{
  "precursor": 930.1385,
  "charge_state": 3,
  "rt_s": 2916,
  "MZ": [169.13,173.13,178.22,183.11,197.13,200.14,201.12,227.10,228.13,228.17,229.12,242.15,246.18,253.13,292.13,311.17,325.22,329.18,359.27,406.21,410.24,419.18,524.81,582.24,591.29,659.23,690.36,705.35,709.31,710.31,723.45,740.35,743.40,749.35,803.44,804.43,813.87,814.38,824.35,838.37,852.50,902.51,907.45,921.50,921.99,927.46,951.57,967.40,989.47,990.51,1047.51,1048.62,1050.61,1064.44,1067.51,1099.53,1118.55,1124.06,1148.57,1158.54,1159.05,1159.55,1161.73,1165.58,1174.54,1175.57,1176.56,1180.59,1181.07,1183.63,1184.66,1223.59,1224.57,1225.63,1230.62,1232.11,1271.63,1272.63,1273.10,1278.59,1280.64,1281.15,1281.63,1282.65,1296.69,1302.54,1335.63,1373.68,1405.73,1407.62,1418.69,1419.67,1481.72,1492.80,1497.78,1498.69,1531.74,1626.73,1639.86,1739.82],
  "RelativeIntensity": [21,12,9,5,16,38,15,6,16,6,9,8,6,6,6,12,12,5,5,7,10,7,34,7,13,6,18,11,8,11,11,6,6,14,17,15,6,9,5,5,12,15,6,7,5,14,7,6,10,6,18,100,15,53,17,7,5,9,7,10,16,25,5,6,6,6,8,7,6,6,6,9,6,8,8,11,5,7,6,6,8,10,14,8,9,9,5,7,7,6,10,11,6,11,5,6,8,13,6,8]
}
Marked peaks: 406.21 [y3] | 709.31 [y6] | 967.40 [y8] | 1064.44 [y9] | 1278.59 [y11] | 1407.62 [y12] | 1124.06 [y19(2+)] | 1180.59 [y20(2+)] | 1280.64 [y22(2+)] | 228.13 [b2] | 329.18 [b3] | 1271.63 [y22-18(2+)] | 311.17 [b3-18] | 410.24 [b4-18] | 1492.80 [b13-17] | 902.51 [b16-17(2+)] | 200.14 [a2] | 710.31 [y6+i]
Best hit: NITVLFLHSNKLETLPEEMGDMQK isolated at M+1 (about even); alternatively NITVLFLHSN(+0.98)KLETLPEEMGDMQK (less likely)

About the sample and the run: The sample comes from Homo sapiens. Experimental condition: strain: HEK-293T; material: cells; genotype: Flag-CDK4 overexpression; treatment: anti-Flag immunoprecipitation; time: 48 h after transfection; extract: Flag M2-agarose pull-down, SDS-PAGE. The digestion used trypsin. Fragmentation by HCD; spectra measured on Orbitrap Fusion Lumos.